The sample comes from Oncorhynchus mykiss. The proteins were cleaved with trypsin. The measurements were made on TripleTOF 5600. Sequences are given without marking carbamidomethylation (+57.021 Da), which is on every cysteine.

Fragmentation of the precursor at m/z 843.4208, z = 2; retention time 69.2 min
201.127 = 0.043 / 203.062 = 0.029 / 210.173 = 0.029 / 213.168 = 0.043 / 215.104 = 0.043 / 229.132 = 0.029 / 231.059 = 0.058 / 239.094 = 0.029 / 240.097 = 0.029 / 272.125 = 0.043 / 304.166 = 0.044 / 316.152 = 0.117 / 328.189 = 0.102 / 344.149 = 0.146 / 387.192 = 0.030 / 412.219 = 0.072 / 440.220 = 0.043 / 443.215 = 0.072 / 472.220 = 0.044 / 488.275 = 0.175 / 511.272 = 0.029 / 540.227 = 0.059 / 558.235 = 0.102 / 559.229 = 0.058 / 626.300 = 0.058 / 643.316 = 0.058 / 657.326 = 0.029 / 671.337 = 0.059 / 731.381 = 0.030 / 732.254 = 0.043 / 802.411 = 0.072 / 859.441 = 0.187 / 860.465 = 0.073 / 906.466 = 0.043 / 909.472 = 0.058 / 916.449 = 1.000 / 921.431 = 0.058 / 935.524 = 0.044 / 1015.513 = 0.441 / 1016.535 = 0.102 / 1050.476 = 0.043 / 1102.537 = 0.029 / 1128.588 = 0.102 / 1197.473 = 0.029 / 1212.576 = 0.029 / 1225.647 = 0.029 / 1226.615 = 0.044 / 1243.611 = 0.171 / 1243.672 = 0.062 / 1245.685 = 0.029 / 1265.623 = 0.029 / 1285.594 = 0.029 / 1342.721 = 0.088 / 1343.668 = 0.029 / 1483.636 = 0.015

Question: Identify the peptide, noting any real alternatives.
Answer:
1) DDIVDLVGGAQDAIER | 0.99

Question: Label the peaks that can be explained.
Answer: 215.104 -> internal VD, 231.059 -> b2, 304.166 -> y2, 316.152 -> a3, 328.189 -> internal DIV, 344.149 -> b3, 443.215 -> b4, 488.275 -> y4, 540.227 -> b5-18, 558.235 -> b5, 671.337 -> b6, 731.381 -> y6, 802.411 -> y7, 859.441 -> y8, 916.449 -> y9, 1015.513 -> y10, 1128.588 -> y11, 1226.615 -> y12-17, 1243.611 -> y12, 1342.721 -> y13

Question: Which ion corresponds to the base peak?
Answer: It is y9 at m/z 916.449: the last 9 residues (GGAQDAIER), charge 1+.

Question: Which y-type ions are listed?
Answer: y2, y4, y6, y7, y8, y9, y10, y11, y12 and y13.